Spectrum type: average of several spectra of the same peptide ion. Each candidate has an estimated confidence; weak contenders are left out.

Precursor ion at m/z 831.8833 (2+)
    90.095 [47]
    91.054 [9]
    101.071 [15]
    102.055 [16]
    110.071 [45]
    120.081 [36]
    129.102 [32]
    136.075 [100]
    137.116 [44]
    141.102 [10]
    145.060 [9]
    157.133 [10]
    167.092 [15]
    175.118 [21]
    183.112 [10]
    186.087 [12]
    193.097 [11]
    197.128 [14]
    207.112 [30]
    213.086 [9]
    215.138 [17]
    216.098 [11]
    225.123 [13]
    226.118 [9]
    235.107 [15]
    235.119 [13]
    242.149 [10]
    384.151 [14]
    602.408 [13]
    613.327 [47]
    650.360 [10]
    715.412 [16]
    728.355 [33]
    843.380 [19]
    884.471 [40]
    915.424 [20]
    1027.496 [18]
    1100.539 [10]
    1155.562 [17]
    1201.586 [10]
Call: AYSGEGAIADDAGNVSR(+10) (confidence 90%)
Mods: a heavy SILAC label on R17; Intensity explained: 36%
Marked peaks: 613.33 (y6+), 728.36 (y7+), 843.38 (y8+), 1027.50 (y10+), 1155.56 (y12+), 235.11 (b2+), 207.11 (a2+), 242.15 (int(GAI)), 102.06 (imm(E)), 136.08 (imm(Y))

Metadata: Biological source: Escherichia coli. Ions fragmented via HCD.